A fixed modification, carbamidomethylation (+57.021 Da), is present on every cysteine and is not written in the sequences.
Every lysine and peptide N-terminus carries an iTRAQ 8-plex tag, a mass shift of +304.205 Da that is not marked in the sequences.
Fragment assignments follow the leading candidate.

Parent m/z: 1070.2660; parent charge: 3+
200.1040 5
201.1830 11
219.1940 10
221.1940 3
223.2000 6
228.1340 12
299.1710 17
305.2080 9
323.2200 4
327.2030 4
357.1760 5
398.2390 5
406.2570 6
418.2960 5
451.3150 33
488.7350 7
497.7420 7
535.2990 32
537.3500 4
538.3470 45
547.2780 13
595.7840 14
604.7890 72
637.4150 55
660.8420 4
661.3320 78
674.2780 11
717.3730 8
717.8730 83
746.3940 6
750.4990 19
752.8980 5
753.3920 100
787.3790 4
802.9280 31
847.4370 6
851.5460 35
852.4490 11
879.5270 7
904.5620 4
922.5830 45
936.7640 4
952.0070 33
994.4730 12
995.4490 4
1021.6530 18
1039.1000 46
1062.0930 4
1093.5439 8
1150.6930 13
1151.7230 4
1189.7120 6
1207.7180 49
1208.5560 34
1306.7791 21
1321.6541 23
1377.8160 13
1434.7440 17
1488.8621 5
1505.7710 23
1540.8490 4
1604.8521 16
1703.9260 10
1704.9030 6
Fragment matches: internal-QA 200.1040 | internal-VQ 228.1340 | internal-VQA 299.1710 | internal-VVQ 327.2030 | internal-AVGE 357.1760 | internal-AVVQ 398.2390 | b1 406.2570 | y1 451.3150 | b2 535.2990 | y2 538.3470 | y3 637.4150 | internal-PNTM[Oxidation]VD 674.2780 | b4 746.3940 | y4 750.4990 | b5 847.4370 | y5 851.5460 | y6 922.5830 | b6 994.4730 | y7 1021.6530 | b7 1093.5439 | y8 1150.6930 | y9-H2O 1189.7120 | y9 1207.7180 | y10 1306.7791 | b9 1321.6541 | y11 1377.8160 | b10 1434.7440 | y12-NH3 1488.8621 | b11 1505.7710 | b12-CH4SO 1540.8490 | b12 1604.8521
Putative IDs:
1. TEPNTM[Oxidation]VDLLAVVQAVGEVATIVSK | 99%
Elemental formula: C127[13C]14H242N34[15N]2O45S
Backbone bonds with an ion: 21 of 24
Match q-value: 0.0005
From protein: Replication protein A subunit (PTTT1_LOCUS14788, A0A8J9TIH4)
Protein's organism: Phaeodactylum tricornutum
Precursor neutral mass: 3207.776 Da
Order not shown by the fragments: P3-N4, D8-L9, V13-Q14

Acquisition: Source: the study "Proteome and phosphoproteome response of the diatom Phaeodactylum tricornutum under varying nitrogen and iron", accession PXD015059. The specimen is from Phaeodactylum tricornutum. The sample: material: cells. The protein sample was treated with trypsin for digestion. The peptides were measured on LTQ Orbitrap Velos.